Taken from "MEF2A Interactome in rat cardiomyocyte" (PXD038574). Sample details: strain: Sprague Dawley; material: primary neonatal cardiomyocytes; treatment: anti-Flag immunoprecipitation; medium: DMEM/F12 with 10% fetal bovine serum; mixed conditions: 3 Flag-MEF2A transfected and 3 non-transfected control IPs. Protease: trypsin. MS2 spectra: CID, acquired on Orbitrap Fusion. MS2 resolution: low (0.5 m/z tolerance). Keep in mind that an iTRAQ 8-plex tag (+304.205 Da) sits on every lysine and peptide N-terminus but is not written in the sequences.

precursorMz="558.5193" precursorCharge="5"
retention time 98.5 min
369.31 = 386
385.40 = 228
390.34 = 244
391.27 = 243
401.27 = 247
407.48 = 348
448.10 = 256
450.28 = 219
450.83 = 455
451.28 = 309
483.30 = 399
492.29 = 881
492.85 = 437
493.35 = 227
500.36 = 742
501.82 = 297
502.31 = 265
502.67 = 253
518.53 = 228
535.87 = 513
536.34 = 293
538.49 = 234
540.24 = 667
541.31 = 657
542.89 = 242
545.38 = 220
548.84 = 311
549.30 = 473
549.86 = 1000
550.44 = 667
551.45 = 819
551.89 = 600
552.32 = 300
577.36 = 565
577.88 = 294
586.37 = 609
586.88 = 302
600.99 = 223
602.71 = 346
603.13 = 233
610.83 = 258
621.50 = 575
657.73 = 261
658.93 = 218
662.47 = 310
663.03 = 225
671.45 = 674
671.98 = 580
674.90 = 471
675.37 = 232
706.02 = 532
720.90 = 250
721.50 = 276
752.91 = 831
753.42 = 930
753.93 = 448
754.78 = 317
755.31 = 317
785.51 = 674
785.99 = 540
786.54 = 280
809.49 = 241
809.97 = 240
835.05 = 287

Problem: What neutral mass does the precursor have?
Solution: 2787.560 Da, where the mass equals 5 times (m/z − 1.00728).

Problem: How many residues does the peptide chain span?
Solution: Residues: 19.

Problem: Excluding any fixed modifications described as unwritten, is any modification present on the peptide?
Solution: No modification to report.

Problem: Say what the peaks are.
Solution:
ion	m/z
y3	390.34
y11(2+)	674.90
y13(2+)	752.91
y14(2+)	809.49
b9(2+)	785.51
b10(2+)	835.05

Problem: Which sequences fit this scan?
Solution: KYVATLGVEVHPLVFHTNR
Estimated probability: 99%

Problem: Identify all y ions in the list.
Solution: y3, y11, y13 and y14.

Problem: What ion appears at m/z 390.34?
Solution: Peak m/z 390.34 -> y3: the last 3 residues (TNR), charge 1+.

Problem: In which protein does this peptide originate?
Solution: GTP-binding nuclear protein Ran (Ran, P62828), residues 38 to 56.